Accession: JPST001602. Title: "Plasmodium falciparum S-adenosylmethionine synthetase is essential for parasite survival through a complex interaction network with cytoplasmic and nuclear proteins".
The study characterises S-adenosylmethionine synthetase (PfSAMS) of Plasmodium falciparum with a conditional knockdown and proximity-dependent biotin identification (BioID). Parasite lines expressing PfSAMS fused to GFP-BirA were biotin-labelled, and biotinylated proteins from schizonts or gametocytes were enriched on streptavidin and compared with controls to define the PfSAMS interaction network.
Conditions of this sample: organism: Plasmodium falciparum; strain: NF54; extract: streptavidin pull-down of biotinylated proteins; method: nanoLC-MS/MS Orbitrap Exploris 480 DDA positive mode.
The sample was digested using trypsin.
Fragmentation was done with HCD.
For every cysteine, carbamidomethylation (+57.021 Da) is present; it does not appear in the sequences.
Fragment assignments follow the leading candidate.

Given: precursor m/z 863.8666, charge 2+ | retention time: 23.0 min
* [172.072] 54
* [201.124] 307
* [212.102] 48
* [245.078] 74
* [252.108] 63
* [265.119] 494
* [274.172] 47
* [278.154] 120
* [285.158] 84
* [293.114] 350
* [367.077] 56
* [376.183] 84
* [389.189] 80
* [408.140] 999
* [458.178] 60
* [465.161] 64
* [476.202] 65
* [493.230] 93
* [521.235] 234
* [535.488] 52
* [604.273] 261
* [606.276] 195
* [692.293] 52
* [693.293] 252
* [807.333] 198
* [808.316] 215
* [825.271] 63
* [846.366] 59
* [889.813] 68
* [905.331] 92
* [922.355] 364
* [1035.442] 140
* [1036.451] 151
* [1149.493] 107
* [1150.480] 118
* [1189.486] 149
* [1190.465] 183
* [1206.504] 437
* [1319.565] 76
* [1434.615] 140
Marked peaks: 172.072 int. GN; 245.078 int. ED; 265.119 a2; 278.154 y2; 285.158 int. IGN; 293.114 b2; 389.189 y3-H2O; 408.140 b3; 521.235 y4; 692.293 b6; 693.293 y6; 807.333 y7; 905.331 y8-NH3; 922.355 y8; 1035.442 y9; 1036.451 y9 isotope; 1149.493 y10; 1189.486 b11-NH3; 1206.504 b11; 1319.565 y12; 1434.615 y13
Sequence: YEDIGNIDNGDNEMK
Reliability: confident, 99%
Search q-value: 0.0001 | Observed mass: 1725.719 Da | Stretches of unproven order: Y1-E2, I4-G5, G10-D11, N12-E13, M14-K15